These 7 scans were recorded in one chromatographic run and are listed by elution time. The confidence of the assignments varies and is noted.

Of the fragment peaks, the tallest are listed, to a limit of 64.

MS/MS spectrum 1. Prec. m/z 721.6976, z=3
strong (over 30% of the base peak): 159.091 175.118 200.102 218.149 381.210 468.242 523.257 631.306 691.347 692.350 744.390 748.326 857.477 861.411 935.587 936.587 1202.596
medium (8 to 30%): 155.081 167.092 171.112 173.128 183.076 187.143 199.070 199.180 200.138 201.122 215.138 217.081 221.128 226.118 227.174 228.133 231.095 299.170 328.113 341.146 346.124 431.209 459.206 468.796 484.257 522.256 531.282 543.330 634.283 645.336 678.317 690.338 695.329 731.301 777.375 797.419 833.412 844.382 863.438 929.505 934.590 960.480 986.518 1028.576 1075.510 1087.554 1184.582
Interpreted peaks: 199.070 (int DT-18); 199.180 (int LI-28); 200.138 (y2-18); 201.122 (y2-17); 217.081 (int DT); 218.149 (y2); 227.174 (int LI); 228.133 (int NL); 231.095 (int TE); 328.113 (int DTE-18); 346.124 (int DTE); 381.210 (y3); 431.209 (b7^2); 459.206 (int DTEL); 468.242 (y4); 631.306 (y5); 634.283 (b5); 731.301 (b6-17); 744.390 (y6); 748.326 (b6); 833.412 (a7); 844.382 (b7-17); 857.477 (y7); 861.411 (b7); 960.480 (b8); 986.518 (y8); 1075.510 (b9); 1087.554 (y9); 1184.582 (y10-18); 1202.596 (y10)
Putative IDs:
#1 KTM(+15.99)QENLVDTELIYSYAK at M+1 [99%]

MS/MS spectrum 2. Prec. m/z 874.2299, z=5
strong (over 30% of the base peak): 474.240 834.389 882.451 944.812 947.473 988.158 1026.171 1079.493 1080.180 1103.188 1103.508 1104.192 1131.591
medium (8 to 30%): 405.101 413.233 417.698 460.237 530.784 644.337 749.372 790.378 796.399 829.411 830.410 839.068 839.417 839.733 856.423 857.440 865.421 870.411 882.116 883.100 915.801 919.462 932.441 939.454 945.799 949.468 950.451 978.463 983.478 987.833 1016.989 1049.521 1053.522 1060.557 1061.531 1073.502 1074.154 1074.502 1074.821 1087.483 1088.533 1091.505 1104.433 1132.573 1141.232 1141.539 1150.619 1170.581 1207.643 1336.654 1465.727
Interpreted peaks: 417.698 (b7^2); 460.237 (b3); 474.240 (b8^2); 530.784 (b9^2); 796.399 (y20^3); 834.389 (b7); 882.116 (y23^3); 882.451 (y23^3 isotope); 915.801 (y24^3); 944.812 (y25^3); 947.473 (b8); 987.833 (y26^3); 1026.171 (y27^3); 1060.557 (b9); 1079.493 (y28^3); 1103.188 (y29^3); 1131.591 (b10)
Putative IDs:
#1 (+57.02)-M(+15.99)VRPGYGLLAC(+57.02)DESTGTVGTRLESIGLENTEENRQVWR [30%]
#2 (+57.02)-MVRP(+15.99)GYGLLAC(+57.02)DESTGTVGTRLESIGLENTEENRQVWR [5%]
#3 something unlisted [65%]
Positional isomers that this scan does not fully resolve.

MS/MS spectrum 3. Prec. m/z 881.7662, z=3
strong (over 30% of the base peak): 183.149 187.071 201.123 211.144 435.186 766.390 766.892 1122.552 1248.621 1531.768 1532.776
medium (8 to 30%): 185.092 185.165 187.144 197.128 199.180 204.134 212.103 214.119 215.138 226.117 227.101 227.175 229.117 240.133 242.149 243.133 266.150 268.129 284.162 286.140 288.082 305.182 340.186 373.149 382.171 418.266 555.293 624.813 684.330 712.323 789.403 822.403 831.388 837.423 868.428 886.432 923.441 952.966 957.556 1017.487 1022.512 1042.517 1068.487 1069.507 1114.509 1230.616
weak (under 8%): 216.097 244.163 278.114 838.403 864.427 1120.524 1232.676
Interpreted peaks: 187.071 (b2); 201.123 (y4-17^2); 266.150 (int PSV-18); 268.129 (b3-18); 284.162 (int PSV); 286.140 (b3); 305.182 (y3); 340.186 (int PLE); 373.149 (int EGW); 382.171 (b4-18); 418.266 (y4); 624.813 (y11^2); 766.390 (y14^2); 766.892 (y14^2 isotope); 822.403 (y15-17^2); 1230.616 (y11-18); 1248.621 (y11); 1531.768 (y14); 1532.776 (y14 isotope)
Putative IDs:
#1 EGVNPLEGWEPSVPEGERFDLGTK at M+1 [90%]

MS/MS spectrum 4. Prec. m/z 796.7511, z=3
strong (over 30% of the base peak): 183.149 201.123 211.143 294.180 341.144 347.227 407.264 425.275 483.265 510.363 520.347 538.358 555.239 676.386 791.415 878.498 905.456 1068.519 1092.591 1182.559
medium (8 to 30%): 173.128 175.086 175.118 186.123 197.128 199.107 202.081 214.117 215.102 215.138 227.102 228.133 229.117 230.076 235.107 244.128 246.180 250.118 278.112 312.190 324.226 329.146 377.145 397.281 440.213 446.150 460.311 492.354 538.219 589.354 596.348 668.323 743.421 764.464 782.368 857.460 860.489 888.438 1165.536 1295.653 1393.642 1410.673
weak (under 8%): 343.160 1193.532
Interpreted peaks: 173.128 (int TV-28); 183.149 (a2); 186.123 (int NV-28); 197.128 (int IT-18); 199.107 (int PE-28); 201.123 (int TV); 202.081 (int ND-28); 211.143 (b2); 214.117 (int NV); 215.102 (int VD); 215.138 (int IT); 227.102 (int PE); 228.133 (int IN); 229.117 (int DI); 230.076 (int ND); 246.180 (y2); 250.118 (int NY-28); 278.112 (int NY); 294.180 (int PIT-18); 312.190 (int PIT); 324.226 (b3); 329.146 (int NVD); 341.144 (int PEN); 343.160 (int ENV); 347.227 (y3); 397.281 (a4); 407.264 (b4-18); 425.275 (b4); 440.213 (int PENV); 446.150 (int NDSE); 460.311 (y4); 510.363 (a5); 520.347 (b5-18); 538.358 (b5); 555.239 (int PENVD); 589.354 (y5); 668.323 (int PENVDI); 676.386 (y6); 791.415 (y7); 860.489 (b8-18); 878.498 (b8); 905.456 (y8); 1068.519 (y9); 1092.591 (b10); 1165.536 (y10-17); 1182.559 (y10); 1295.653 (y11); 1393.642 (y12-17); 1410.673 (y12)
Putative IDs:
#1 LPITIPENVDINYNDSEITVK at M+1 [99%]

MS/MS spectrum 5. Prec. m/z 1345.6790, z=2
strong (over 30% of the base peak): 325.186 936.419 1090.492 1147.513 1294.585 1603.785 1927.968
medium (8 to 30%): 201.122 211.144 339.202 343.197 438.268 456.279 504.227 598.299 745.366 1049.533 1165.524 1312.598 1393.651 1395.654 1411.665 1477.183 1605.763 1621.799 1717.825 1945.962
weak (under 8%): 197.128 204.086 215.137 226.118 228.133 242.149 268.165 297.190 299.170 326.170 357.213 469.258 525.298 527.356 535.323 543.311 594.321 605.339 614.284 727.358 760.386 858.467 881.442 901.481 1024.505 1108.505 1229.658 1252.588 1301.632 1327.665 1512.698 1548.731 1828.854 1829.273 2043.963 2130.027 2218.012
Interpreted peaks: 197.128 (int TL-18); 201.122 (int VT); 211.144 (int PI); 215.137 (int TL); 228.133 (int IN); 242.149 (b3); 325.186 (b4-18); 326.170 (int DPI); 343.197 (b4); 438.268 (b5-18); 456.279 (b5); 469.258 (y3); 525.298 (b6-18); 535.323 (int PINPI); 543.311 (b6); 598.299 (y4); 727.358 (b8-18); 745.366 (b8); 1090.492 (y9-18); 1108.505 (y9); 1147.513 (y10-18); 1165.524 (y10); 1294.585 (y11-18); 1301.632 (y24-17^2); 1312.598 (y11); 1393.651 (y12-18); 1411.665 (y12); 1603.785 (y14-18); 1621.799 (y14); 1717.825 (y15-18); 1927.968 (y17-18); 1945.962 (y17); 2043.963 (y18-17); 2130.027 (y19-18); 2218.012 (y20-17)
Putative IDs:
#1 AAVTLSSDPINPIVFGP(+15.99)GPNEEFFR [65%]
#2 something unlisted [35%]

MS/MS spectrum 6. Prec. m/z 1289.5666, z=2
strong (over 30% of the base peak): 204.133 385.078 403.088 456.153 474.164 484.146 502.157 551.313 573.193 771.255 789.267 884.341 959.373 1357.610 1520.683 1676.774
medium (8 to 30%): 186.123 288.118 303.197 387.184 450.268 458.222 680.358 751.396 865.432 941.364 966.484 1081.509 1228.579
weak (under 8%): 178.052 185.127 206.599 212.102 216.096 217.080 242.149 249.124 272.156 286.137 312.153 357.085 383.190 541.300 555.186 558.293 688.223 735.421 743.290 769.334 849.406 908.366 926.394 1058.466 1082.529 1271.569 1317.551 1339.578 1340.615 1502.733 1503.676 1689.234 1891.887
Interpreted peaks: 186.123 (y2-18); 204.133 (y2); 216.096 (int TN); 217.080 (int DT); 249.124 (int TF); 272.156 (int TLG); 286.137 (int VAD); 288.118 (int ADT); 303.197 (y3); 385.078 (b4-18); 387.184 (int VADT); 403.088 (b4); 450.268 (y4); 474.164 (a5); 484.146 (b5-18); 502.157 (b5); 551.313 (y5); 555.186 (b6-18); 573.193 (b6); 680.358 (y6); 688.223 (b7); 751.396 (y7); 771.255 (b8-18); 789.267 (b8); 865.432 (y8); 884.341 (b9-18); 941.364 (b10-18); 959.373 (b10); 966.484 (y9); 1081.509 (y10); 1228.579 (y11); 1357.610 (y12); 1520.683 (y13); 1676.774 (y15)
Putative IDs:
#1 C(+39.99)DGSVADTLGVYEFDTNAETFVGK [70%]
#2 something unlisted [30%]

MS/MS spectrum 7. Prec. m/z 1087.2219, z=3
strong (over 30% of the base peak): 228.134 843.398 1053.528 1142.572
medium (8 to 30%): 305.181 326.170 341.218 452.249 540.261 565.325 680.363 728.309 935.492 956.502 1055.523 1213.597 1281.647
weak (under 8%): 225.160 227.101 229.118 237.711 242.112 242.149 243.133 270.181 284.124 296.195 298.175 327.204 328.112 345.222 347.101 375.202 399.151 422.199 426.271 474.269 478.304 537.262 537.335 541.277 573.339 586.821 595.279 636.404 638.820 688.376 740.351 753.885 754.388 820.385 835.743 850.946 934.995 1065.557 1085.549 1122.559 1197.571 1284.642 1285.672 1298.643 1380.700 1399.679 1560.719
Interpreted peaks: 228.134 (b2); 296.195 (int PVV); 326.170 (int PDL); 328.112 (int DPD); 341.218 (b3); 345.222 (y3); 422.199 (y8^2); 537.335 (b5); 540.261 (int PDLVD); 636.404 (b6); 843.398 (y8); 1053.528 (y10); 1281.647 (y12); 1380.700 (y13)
Putative IDs:
#1 (+57.02)-LGIPVVSILDTNC(+57.02)DPDLVDIPIPGNDDAVR [40%]
#2 something unlisted [60%]

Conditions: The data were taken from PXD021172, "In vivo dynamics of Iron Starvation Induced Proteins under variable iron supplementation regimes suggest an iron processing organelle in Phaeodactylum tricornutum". The sample was sourced from Phaeodactylum tricornutum. The sample: material: cells. The digestion used trypsin. The spectra were recorded on Q Exactive Plus.